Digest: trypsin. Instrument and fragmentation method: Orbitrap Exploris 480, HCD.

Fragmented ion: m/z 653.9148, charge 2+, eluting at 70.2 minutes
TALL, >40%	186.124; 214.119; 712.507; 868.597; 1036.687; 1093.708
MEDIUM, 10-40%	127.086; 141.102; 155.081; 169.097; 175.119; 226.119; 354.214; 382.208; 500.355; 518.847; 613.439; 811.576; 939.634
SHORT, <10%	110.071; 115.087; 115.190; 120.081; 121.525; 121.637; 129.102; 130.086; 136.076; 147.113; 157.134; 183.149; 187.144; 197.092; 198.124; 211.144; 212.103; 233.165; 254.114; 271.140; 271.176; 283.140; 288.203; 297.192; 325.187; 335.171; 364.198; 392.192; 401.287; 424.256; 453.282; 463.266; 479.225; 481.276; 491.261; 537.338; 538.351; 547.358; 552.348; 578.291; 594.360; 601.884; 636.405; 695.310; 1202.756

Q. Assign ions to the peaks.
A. y1 (175.12), y2 (288.20), y3 (401.29), y4 (500.36), y5 (613.44), y6 (712.51), y7 (811.58), y8 (868.60), y9 (939.63), y10 (1036.69), y10++ (518.85), y11 (1093.71), y11++ (547.36), b2 (214.12), b3 (271.14), y2-NH3 (271.18), b2-NH3 (197.09), b3-NH3 (254.11), b6-NH3 (479.23), b7-NH3 (578.29), a2 (186.12), int. GP-CO (127.09), int. PA-CO (141.10), int. GP (155.08), int. PA (169.10), int. GPA (226.12), int. GPAG (283.14), int. VGPA (325.19), int. PAGVV (424.26), int. PAGVVI (537.34)

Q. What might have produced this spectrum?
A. NVGPAGVVIVIIR (prob. 99%)

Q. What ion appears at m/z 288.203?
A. m/z 288.203 is identified as y2, representing the last 2 residues (IR), charge 1+.

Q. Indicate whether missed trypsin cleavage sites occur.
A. None present.

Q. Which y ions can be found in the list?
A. y1, y2, y3, y4, y5, y6, y7, y8, y9, y10 and y11.